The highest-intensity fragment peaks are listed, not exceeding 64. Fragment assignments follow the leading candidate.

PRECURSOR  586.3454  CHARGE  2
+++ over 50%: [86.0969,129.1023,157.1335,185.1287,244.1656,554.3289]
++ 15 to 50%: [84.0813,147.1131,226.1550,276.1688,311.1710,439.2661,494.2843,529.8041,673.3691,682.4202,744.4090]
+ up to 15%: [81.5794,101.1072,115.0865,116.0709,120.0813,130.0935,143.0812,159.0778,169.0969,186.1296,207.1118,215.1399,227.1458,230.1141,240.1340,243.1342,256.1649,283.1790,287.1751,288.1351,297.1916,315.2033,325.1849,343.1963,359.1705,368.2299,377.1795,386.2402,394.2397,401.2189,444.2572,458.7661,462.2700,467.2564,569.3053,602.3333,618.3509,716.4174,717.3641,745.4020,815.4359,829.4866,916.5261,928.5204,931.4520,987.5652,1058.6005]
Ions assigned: y1+ (147.1131), y2+ (244.1656), y3+ (315.2033), y4+ (386.2402), y6+ (554.3289), y7+ (682.4202), y8+ (829.4866), y9+ (916.5261), y9++ (458.7661), y10+ (987.5652), y10++ (494.2843), y11+ (1058.6005), y11++ (529.8041), b2+ (185.1287), b3+ (256.1649), b4+ (343.1963), b10+ (928.5204), y1-H2O+ (129.1023), y2-H2O+ (226.1550), y3-H2O+ (297.1916), y4-H2O+ (368.2299), b4-H2O+ (325.1849), a2+ (157.1335), AA-CO internal (115.0865), AA internal (143.0812), AS internal (159.0778), PA internal (169.0969), AAS internal (230.1141), PAA internal (240.1340), FK internal (276.1688), PAAA internal (311.1710), AASF internal (377.1795), FKPA internal (444.2572), K-NH3 immonium (84.0813), L/I immonium (86.0969), K immonium (101.1072), F immonium (120.0813), b2+ iso1 (186.1296)
Match: IAASFKPAAAPK
Estimated probability: 99%
PTMs: none | Theoretical neutral mass: 1170.6761 Da | Share of listed intensity explained: 82% | Bonds covered: 10 of 11 | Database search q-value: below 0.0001 | Protein: Translation initiation factor IF-2 (infB, Q97S57) | Location: 46-57 | Measured neutral mass: 1170.676 Da | Order taken from the database: P7-A8

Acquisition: The material is from Streptococcus pneumoniae TIGR4. Sample conditions: strain: TIGR4; material: purified 70S ribosome; extract: in-gel trypsin digest, three gel slices. Proteins were cut into peptides with trypsin. The data come from Q Exactive HF.